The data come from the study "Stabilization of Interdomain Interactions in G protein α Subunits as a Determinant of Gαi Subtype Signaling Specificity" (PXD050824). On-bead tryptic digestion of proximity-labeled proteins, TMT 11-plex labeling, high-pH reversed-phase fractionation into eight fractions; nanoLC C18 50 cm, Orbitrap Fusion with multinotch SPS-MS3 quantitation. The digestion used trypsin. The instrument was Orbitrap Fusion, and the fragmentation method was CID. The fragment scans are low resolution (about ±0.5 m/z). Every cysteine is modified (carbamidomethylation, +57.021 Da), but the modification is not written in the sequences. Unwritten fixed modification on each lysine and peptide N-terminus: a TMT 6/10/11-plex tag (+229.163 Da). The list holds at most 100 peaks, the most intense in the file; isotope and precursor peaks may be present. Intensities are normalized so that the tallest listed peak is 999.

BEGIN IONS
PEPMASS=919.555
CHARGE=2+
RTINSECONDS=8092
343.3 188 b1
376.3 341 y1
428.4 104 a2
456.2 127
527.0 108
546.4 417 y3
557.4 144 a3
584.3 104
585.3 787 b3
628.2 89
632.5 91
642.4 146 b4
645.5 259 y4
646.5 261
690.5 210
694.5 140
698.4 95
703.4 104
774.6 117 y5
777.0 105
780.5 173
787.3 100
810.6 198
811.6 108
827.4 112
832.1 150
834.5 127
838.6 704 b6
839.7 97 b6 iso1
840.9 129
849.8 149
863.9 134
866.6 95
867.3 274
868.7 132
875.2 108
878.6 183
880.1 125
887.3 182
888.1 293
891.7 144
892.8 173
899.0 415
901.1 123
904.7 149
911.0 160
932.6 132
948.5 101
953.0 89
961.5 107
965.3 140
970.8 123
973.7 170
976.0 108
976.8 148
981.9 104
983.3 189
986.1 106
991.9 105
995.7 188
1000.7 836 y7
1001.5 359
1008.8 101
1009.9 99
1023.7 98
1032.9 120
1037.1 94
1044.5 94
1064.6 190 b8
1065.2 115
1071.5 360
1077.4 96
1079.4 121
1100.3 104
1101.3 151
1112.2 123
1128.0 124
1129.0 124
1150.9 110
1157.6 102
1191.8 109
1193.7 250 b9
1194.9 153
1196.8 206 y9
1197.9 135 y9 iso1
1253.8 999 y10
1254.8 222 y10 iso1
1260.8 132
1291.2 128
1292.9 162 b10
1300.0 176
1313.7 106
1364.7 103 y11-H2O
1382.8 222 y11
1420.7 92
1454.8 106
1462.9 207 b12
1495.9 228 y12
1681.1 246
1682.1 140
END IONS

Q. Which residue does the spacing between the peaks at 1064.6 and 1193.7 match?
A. gap=129.1; residue=glutamate (E); residue mass=129.0

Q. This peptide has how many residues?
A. Residues: 13.

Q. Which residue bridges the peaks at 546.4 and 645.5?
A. The difference is 99.1, which corresponds to valine (V), residue mass 99.1.

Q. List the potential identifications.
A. LLEGPVPEEVGLK
Chance of being right: 99%
Could also be: none close

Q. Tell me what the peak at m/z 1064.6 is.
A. The peak at m/z 1064.6 comes from b8, that is, the first 8 residues (LLEGPVPE), charge 1+.

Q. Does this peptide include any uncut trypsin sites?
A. It has none.

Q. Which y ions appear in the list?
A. y1, y3, y4, y5, y7, y9, y10, y11 and y12.